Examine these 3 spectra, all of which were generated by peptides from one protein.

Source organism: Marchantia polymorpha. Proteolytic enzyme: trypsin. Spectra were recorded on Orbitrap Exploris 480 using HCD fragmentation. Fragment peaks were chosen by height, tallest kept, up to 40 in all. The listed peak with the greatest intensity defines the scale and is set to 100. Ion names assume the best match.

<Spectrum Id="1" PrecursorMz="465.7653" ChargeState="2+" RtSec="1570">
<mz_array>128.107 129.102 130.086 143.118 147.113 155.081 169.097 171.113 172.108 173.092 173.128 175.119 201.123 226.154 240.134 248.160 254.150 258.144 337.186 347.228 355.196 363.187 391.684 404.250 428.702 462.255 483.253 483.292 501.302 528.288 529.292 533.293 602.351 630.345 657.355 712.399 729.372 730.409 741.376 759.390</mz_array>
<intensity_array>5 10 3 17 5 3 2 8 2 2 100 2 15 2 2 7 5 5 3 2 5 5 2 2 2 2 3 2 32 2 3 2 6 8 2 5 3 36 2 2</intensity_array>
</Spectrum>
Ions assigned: 129.102 is y1-H2O; 130.086 is y1-NH3; 147.113 is y1; 155.081 is internal-PG; 173.092 is internal-AT; 173.128 is a2; 201.123 is b2; 240.134 is b3-H2O; 248.160 is y2; 254.150 is internal-PGV; 258.144 is b3; 347.228 is y3; 355.196 is internal-TPGV; 404.250 is y4; 483.292 is y5-H2O; 501.302 is y5; 602.351 is y6; 712.399 is y8-H2O; 730.409 is y8
Potential peptides:
* TVGATPGVTK: 0.99

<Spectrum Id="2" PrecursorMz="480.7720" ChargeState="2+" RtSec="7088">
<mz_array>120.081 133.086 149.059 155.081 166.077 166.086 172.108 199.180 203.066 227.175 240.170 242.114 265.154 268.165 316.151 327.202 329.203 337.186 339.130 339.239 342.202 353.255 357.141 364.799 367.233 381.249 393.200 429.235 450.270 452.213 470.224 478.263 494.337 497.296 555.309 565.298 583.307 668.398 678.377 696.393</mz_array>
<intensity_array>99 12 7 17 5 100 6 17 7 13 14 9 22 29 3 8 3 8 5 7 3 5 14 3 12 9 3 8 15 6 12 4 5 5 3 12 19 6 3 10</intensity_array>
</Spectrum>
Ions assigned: 120.081 is F immonium; 155.081 is internal-PG; 166.086 is y1; 199.180 is a2; 203.066 is internal-DS; 227.175 is b2; 242.114 is internal-SPG; 265.154 is y2; 268.165 is internal-PGI; 316.151 is internal-LDS; 342.202 is b3; 357.141 is internal-DSPG; 367.233 is internal-PGIV; 429.235 is b4; 555.309 is a6; 565.298 is b6-H2O; 583.307 is b6; 668.398 is a7; 678.377 is b7-H2O; 696.393 is b7
Potential peptides:
* LLDSPGIVF: 0.99

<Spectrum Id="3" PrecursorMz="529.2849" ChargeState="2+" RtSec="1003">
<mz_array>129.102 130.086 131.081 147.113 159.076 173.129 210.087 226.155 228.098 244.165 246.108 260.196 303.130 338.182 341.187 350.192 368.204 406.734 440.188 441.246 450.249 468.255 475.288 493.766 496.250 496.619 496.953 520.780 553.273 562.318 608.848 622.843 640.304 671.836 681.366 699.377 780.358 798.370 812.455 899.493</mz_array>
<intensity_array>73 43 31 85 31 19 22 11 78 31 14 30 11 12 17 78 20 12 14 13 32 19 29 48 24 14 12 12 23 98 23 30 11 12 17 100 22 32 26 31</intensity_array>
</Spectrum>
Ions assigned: 129.102 is y1-H2O; 130.086 is y1-NH3; 131.081 is a2; 147.113 is y1; 159.076 is b2; 228.098 is b3-H2O; 246.108 is b3; 260.196 is y2; 303.130 is internal-SSQ; 338.182 is internal-SLH; 350.192 is y6++; 406.734 is y7++; 440.188 is internal-HSSQ; 441.246 is y8-H2O++; 450.249 is y8++; 468.255 is a5; 475.288 is y4; 493.766 is y9++; 496.250 is b5; 562.318 is y5; 681.366 is y6-H2O; 699.377 is y6; 780.358 is b8-H2O; 798.370 is b8; 812.455 is y7; 899.493 is y8
Potential peptides:
* ASSLHSSQLK: 0.99

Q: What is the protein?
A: CP-type G domain-containing protein (AXG93_4697s1010, A0A176VR49).

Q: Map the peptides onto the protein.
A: TVGATPGVTK (303-312), LLDSPGIVF (325-333), ASSLHSSQLK (472-481).

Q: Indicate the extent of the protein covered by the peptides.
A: The peptides cover 29 of the 520 residues, i.e. 6%.